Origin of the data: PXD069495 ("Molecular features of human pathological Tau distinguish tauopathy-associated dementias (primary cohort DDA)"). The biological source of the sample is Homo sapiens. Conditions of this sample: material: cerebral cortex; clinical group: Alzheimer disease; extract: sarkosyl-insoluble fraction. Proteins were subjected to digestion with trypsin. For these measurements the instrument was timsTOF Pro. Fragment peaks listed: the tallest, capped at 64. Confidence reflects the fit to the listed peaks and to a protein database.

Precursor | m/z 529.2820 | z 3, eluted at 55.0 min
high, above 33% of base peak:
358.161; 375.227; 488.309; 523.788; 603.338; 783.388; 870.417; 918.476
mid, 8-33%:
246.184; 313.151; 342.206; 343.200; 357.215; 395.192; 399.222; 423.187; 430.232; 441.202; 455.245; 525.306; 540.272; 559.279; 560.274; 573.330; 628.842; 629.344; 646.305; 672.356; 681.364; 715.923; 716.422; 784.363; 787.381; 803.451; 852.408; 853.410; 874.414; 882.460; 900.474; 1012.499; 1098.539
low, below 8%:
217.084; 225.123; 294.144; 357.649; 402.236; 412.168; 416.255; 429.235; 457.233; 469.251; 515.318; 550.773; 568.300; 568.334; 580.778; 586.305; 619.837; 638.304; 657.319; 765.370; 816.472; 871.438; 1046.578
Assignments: y2 +VK = 246.184; y3 +E = 375.227; y4 +I = 488.309; y5 +D = 603.338; y6 +L = 716.422; y7 +S = 803.451; y7++ = 402.236; y8 +D = 918.476; y9 +K = 1046.578; y9++ = 523.788; y10++ +V = 573.330; y12++ +SE = 681.364; b2 +[-18.0106]-EL = 225.123; b4 +SE = 441.202; b5 +V = 540.272; b7 +KD = 783.388; b8 +S = 870.417; b10 +LD = 1098.539; y3-H2O = 357.215; y5-NH3 = 586.305; y8-H2O = 900.474; y11-H2O++ = 628.842; y11-NH3++ = 629.344; y12-H2O++ = 672.356; b3-H2O = 294.144; b4-H2O = 423.187; b7-H2O = 765.370; b8-H2O = 852.408; b8-NH3 = 853.410; internal SE = 217.084; internal LDI = 342.206; internal VKD = 343.200; internal DIE = 358.161; internal LSEV = 429.235; internal VKDS = 430.232; internal DIEV = 457.233
Best candidate: [-18.0106]-ELSEVKDSLDIEVK
Estimated probability: 65%
Could also be: something else (prob. 35%)